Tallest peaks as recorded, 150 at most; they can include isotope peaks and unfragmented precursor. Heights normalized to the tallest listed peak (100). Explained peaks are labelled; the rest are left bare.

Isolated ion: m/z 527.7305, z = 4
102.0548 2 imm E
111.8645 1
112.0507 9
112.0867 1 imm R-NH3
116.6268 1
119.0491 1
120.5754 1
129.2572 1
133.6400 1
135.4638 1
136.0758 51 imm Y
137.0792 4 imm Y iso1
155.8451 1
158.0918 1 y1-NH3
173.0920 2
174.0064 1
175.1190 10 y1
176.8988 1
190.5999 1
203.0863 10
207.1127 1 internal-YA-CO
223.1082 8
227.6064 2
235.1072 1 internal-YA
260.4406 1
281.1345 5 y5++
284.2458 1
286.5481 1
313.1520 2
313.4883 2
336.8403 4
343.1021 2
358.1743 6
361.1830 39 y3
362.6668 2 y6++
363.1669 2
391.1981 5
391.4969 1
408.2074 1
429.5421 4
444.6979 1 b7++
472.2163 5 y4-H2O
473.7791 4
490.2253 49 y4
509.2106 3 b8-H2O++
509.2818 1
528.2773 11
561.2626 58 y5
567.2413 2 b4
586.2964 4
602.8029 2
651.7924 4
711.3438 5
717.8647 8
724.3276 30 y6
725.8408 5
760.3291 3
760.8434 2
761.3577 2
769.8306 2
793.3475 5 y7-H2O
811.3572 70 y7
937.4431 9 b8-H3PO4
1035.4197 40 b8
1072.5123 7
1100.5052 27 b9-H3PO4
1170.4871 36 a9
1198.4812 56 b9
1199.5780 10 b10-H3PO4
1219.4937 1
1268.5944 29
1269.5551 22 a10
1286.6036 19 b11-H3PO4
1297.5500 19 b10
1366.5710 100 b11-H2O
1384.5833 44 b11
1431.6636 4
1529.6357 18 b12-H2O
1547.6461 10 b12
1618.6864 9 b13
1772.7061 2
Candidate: RS[+79.9663]SRPHSM[+15.9949]YVSYAEGER
Assignment confidence: 50%
Runners-up: RSS[+79.9663]RPHSM[+15.9949]YVSYAEGER (prob. 35%); RSSRPHS[+79.9663]M[+15.9949]YVSYAEGER (prob. 10%)

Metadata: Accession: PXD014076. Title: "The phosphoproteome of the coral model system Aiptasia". The sample originates from Exaiptasia diaphana. Experimental condition: material: whole anemones; extract: TiO2 phosphopeptide enrichment after high pH fractionation. Digestion enzyme: trypsin. Fragments with a clear isotope pattern were recalculated as singly charged ions.